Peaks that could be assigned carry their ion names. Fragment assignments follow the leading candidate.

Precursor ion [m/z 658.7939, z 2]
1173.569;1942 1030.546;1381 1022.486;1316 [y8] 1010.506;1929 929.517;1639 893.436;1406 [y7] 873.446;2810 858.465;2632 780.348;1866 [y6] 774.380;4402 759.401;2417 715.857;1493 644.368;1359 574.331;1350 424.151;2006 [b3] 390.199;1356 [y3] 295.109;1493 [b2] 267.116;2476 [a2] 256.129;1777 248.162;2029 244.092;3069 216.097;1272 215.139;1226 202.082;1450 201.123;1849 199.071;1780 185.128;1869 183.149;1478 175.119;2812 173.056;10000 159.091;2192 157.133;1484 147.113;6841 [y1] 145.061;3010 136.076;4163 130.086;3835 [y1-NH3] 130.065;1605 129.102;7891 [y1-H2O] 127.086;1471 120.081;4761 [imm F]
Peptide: M[Oxidation]FEINFENEK, 99%
Modified residues: oxidation on M1
Theoretical neutral mass: 1315.5755 Da
Precursor mass error: -1.7 ppm
Matched intensity: 34%
Precursor neutral mass: 1315.573 Da
Probable co-eluting peptide: DGASGGVASVYHVGPEGWTK, 3+, precursor 658.65. Ions: b2 173.056, b3 244.092, y2 248.162, y7 774.380, y8 873.446, y9 1010.506, y10 1173.569

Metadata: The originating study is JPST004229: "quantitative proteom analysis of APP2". Organism of origin: Arabidopsis thaliana. Peptides were produced with trypsin as the protease. Mass spectrometer Orbitrap Exploris 480, fragmentation HCD.